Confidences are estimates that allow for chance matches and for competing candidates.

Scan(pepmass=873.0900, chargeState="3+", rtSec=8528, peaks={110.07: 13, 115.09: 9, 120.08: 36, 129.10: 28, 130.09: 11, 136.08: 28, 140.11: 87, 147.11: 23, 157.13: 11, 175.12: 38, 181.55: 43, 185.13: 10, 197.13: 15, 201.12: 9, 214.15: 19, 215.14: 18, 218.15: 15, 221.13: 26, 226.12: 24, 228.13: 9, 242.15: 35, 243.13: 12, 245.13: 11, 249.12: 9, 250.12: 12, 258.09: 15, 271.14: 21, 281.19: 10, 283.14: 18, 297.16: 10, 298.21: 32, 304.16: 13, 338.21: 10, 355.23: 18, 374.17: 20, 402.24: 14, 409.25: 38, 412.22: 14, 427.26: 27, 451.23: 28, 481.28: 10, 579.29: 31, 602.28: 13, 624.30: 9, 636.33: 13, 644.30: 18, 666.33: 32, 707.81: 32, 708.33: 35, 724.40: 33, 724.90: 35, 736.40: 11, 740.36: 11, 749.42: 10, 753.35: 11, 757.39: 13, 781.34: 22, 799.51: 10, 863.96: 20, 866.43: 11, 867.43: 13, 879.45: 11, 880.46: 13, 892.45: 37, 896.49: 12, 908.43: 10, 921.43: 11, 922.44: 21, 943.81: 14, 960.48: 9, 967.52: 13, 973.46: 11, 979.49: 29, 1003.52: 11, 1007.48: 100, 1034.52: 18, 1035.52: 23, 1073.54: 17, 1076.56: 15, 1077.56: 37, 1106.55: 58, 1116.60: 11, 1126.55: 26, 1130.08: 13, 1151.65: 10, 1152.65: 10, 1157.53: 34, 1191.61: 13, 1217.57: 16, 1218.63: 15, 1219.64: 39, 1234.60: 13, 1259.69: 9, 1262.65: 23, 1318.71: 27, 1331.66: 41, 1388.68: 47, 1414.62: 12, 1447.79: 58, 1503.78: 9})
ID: VGNPFELDTQQGPQVDK(prop)EQFER
Assignment confidence: 0.90
Formula: C114H173N31O40 | Calculated mass: 2616.2456 Da | Precursor mass error: +1.0 ppm | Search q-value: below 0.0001 | Source protein: Aldehyde dehydrogenase X, mitochondrial (ALDH1B1, P30837) | Location: 348-369 | Residues whose order the peaks leave open: V1-N3, P4-E6, D8-T9
Fragment matches: 120.08: Imm-F, 129.10: a2, 175.12: y1, 226.12: y3 2+, 271.14: b3, 283.14: internal-QGP, 304.16: y2, 374.17: internal-PFE, 451.23: y3, 579.29: y4, 602.28: internal-PFELD, 644.30: b6, 666.33: y10 2+, 708.33: y5, 740.36: b7-NH3, 757.39: b7, 892.45: y6, 973.46: b9, 1007.48: y7, 1106.55: y8, 1217.57: y9-NH3, 1234.60: y9, 1331.66: y10, 1388.68: y11

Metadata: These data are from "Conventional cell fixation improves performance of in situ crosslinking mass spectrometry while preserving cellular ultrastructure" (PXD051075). Species listed for the study: Escherichia coli and Homo sapiens. Recorded for this sample: strain: A549; material: cells; treatment: no fixation; dose: 1 mM labeling reagent; time: 30 min labeling; medium: Ham's F-12K with 10% FBS. Digestion was done with trypsin. Instrument: Orbitrap Eclipse, HCD.